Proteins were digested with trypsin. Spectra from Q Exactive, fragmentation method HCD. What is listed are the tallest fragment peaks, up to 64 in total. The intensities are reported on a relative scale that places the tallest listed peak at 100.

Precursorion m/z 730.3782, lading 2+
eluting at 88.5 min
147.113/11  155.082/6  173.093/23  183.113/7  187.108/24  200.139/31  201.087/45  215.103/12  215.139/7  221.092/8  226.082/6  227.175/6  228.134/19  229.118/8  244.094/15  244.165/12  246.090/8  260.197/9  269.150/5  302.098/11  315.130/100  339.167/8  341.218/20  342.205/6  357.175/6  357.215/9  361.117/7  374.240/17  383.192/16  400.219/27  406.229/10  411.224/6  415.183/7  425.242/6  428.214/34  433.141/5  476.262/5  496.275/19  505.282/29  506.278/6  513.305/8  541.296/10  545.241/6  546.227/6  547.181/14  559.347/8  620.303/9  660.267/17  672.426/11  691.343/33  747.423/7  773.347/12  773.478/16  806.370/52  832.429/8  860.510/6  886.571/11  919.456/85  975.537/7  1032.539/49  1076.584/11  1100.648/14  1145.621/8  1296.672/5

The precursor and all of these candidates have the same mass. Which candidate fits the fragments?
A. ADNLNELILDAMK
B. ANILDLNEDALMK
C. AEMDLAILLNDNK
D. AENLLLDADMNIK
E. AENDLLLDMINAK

Option D, AENLLLDADMNIK.

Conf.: 99%
Fragment matches: 147.113: y(1) +K, 260.197: y(2) +I, 374.240: y(3) +N, 505.282: y(4) +M, 620.303: y(5) +D, 691.343: y(6) +A, 806.370: y(7) +D, 919.456: y(8) +L, 1032.539: y(9) +L, 1145.621: y(10) +L, 201.087: b(2) +AE, 315.130: b(3) +N, 428.214: b(4) +L, 541.296: b(5) +L, 357.215: y(3)-17, 173.093: a(2), 400.219: a(4), 513.305: a(5), 200.139: NL-28 internal, 226.082: EN-18 internal, 227.175: LL internal, 228.134: NL internal, 229.118: LD internal, 244.094: EN internal, 246.090: MN internal, 302.098: DAD internal, 339.167: ENL-18 internal, 341.218: NLL internal, 342.205: LLD internal, 357.175: ENL internal, 361.117: DMN internal, 415.183: LDAD internal, 433.141: DADM internal